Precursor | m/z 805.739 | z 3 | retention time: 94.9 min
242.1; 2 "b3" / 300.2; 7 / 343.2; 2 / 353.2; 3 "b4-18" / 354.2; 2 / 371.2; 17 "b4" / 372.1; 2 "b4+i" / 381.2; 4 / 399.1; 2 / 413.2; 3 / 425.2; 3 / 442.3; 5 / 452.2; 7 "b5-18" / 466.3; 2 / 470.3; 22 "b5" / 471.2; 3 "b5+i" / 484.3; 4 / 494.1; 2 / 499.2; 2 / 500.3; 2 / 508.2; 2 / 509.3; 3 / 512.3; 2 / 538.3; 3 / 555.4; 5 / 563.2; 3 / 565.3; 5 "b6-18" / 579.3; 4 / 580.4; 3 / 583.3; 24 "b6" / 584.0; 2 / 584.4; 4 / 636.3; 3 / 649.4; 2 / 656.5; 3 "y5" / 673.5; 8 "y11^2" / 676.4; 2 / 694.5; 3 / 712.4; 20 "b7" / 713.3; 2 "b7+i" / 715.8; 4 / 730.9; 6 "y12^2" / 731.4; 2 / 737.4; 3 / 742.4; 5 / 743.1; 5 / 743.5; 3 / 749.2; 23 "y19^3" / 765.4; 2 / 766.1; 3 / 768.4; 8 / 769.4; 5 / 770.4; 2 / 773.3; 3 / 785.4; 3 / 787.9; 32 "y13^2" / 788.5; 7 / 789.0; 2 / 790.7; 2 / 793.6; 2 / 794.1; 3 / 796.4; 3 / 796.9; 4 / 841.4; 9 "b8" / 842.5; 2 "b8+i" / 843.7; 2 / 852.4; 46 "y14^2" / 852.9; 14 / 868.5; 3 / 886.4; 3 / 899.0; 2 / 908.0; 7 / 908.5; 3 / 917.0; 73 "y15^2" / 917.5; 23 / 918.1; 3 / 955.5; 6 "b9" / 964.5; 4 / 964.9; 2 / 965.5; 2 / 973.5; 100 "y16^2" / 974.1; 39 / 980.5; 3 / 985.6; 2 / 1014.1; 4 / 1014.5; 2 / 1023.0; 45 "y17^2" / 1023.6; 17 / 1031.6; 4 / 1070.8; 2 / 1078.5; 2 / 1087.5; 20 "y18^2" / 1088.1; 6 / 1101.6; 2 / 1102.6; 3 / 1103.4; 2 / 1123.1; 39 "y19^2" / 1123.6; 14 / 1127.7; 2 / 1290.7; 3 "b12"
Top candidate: AVAEVLEENDGYQLLDRPIDR
Certainty: almost certain
Modified residues: none; Chemical formula: C104H167N29O37; Bond coverage: 11 of 20; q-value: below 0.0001; Protein: Rab GDP dissociation inhibitor (AB1Y20_003888, A0AB34J913); Protein positions: 288-308; Organism: Prymnesium parvum; Order not fixed by the main ion series: A1-V2, G11-Y12, Q13-D16, R17-R21

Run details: Organism(s): Prymnesium parvum. Recorded for this sample: strain: 12B1; material: lyophilized cell pellet; extract: tryptic peptides (urea/SDS lysate). Protein digestion was performed with trypsin. Data were collected with CID fragmentation on Orbitrap Fusion. Fragment m/z values are accurate only to about 0.5.